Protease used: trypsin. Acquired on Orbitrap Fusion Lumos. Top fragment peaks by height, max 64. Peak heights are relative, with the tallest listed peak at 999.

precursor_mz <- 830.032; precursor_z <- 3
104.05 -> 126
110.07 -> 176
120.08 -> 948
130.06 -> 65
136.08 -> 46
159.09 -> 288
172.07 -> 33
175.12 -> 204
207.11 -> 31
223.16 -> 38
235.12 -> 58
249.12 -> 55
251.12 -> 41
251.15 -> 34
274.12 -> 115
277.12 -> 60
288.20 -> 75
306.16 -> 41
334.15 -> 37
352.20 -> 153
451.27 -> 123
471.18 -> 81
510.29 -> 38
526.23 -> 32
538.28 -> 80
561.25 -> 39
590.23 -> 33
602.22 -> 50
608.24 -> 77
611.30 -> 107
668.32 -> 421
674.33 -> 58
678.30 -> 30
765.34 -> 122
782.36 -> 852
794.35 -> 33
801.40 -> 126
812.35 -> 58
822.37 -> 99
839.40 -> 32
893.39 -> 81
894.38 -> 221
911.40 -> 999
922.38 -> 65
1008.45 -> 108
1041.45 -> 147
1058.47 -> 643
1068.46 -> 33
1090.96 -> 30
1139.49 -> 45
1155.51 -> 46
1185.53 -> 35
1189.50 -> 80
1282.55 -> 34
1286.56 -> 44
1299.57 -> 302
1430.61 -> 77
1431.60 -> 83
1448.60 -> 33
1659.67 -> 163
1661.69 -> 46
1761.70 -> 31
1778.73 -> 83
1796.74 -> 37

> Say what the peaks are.
175.12 -> y1, 288.20 -> y2, 451.27 -> y3, 611.30 -> y4, 668.32 -> y5, 782.36 -> y6, 911.40 -> y7, 1058.47 -> y8, 1189.50 -> y9, 1659.67 -> y14, 1796.74 -> y15, 1185.53 -> b11, 1299.57 -> b12, 1430.61 -> b13, 765.34 -> y6-NH3, 893.39 -> y7-H2O, 894.38 -> y7-NH3, 1041.45 -> y8-NH3, 1778.73 -> y15-H2O, 274.12 -> b3-H2O, 561.25 -> b5-H2O, 674.33 -> b6-H2O, 1282.55 -> b12-NH3, 172.07 -> internal GN, 223.16 -> internal LH-CO, 235.12 -> internal HP, 249.12 -> internal FE-CO, 251.15 -> internal LH, 277.12 -> internal FE, 306.16 -> internal FW-CO, 334.15 -> internal FW, 352.20 -> internal TLH, 471.18 -> internal PDSGN, 538.28 -> internal WTLH, 602.22 -> internal PDSGNM, 104.05 -> Imm-M, 110.07 -> Imm-H, 120.08 -> Imm-F, 136.08 -> Imm-Y, 159.09 -> Imm-W

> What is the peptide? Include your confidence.
#1 GSFWTLHPDSGNMFENGC[+57.0215]YLR (99%)

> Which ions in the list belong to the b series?
b11, b12 and b13.